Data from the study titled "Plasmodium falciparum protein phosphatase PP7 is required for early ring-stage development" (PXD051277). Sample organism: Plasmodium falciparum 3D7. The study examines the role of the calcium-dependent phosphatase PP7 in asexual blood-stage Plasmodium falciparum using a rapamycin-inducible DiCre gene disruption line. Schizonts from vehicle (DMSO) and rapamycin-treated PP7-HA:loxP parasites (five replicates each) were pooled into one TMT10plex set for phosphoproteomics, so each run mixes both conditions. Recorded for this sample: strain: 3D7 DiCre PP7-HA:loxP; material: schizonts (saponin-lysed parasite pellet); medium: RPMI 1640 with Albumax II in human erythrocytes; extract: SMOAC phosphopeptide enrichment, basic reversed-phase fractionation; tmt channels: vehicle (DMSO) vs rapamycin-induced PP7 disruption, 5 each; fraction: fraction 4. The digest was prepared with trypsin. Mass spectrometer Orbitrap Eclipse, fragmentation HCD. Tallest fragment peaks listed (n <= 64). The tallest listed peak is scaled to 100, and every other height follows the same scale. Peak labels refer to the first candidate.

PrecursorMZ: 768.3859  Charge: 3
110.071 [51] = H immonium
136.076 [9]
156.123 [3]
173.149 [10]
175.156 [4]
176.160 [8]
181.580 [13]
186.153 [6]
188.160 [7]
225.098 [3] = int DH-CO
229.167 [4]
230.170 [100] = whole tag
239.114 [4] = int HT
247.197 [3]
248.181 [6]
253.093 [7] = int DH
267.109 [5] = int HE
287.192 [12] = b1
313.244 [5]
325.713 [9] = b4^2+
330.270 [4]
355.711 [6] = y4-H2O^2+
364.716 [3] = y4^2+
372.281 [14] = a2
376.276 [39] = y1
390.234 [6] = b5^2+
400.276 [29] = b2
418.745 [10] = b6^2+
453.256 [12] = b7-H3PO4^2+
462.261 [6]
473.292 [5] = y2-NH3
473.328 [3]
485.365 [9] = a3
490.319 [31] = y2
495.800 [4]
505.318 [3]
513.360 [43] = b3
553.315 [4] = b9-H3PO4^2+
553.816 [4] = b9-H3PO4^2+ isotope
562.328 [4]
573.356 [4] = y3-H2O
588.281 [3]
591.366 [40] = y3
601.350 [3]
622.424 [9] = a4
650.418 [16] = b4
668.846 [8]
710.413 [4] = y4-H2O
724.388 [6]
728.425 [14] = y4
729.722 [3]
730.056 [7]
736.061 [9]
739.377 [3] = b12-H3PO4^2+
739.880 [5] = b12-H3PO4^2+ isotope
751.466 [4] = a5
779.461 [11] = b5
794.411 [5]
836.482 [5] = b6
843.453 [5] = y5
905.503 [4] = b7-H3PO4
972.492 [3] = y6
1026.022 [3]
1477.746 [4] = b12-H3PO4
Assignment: [+229.1629]-GLLHEGS[+79.9663]LSQEDHTNK[+229.1629] - 0.55; else [+229.1629]-GLLHEGSLS[+79.9663]QEDHTNK[+229.1629] - 0.45
Localization is not certain.
Source protein: Uncharacterized protein (PF3D7_1138700, Q8IHX8)
Residues: 1412-1427
Neutral mass: 2302.136 Da